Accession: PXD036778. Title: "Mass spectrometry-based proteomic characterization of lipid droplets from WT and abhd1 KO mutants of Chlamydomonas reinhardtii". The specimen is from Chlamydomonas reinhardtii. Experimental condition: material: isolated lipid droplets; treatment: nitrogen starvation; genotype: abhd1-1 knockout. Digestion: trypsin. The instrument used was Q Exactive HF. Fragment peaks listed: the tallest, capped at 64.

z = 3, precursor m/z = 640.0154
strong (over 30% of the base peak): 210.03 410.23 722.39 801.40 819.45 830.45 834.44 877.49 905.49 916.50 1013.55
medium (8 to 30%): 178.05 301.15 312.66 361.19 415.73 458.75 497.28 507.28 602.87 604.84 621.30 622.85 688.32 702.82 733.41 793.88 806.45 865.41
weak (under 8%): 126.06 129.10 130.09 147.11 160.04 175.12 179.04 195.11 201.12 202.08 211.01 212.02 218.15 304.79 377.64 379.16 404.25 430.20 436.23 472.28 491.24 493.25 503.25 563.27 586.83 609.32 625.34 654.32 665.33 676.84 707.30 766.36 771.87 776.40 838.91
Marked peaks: y1 (175.12); y4 (497.28); y5 (625.34); y6 (722.39); y7 (819.45); y7(2+) (410.23); y8 (916.50); y8(2+) (458.75); y9 (1013.55); y9(2+) (507.28); b4 (430.20); b6(2+) (312.66); b7(2+) (361.19); b8 (834.44); b9 (905.49); b10-NH3(2+) (493.25); a8 (806.45); a9 (877.49); internal PP (195.11)
Peptide candidates:
#1 DGRTPPPLAPPPPQPQPR 99%
PTMs: none | Elemental formula: C86H136N26O24 | Calculated monoisotopic mass: 1917.0221 Da | Mass error: +1.2 ppm | Share of listed intensity explained: 60% | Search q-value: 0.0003 | Measured neutral mass: 1917.024 Da | Residues whose order the peaks leave open: D1-T4, P15-P17